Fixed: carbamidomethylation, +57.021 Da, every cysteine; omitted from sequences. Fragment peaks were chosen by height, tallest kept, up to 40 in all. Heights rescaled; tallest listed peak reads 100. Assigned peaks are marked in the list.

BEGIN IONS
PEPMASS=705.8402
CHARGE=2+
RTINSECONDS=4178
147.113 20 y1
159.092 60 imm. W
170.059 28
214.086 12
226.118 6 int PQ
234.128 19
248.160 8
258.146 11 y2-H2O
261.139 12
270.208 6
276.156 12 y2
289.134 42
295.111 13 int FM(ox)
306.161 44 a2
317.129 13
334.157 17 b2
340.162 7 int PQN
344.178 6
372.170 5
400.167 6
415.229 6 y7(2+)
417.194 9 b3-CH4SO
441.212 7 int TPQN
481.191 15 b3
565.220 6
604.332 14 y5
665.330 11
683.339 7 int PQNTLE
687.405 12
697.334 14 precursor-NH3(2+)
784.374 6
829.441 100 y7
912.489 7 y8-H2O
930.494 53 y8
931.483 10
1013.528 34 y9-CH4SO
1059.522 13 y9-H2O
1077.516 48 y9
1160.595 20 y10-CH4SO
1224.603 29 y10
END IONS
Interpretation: WFM(ox)TPQNTLEK (99%)
Chemical formula: C64H95N15O19S; Precursor error: +0.6 ppm; Bonds covered: 7 of 10; From protein: Vitellogenin (RvY_01073-1, A0A1D1UL42); Species: Ramazzottius varieornatus; Peptide ends: one end was not made by the enzyme; Residues the ladder does not order: P5-Q6, N7-L9

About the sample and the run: Organisms in this study: Ramazzottius varieornatus and Hypsibius exemplaris. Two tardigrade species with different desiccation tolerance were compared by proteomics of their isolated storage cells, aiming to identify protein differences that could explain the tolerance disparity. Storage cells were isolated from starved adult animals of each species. Recorded for this sample: material: storage cells; treatment: starved 48 h. Protein digestion was performed with trypsin. Fragmentation was carried out by HCD, with Orbitrap Exploris 480 as the instrument.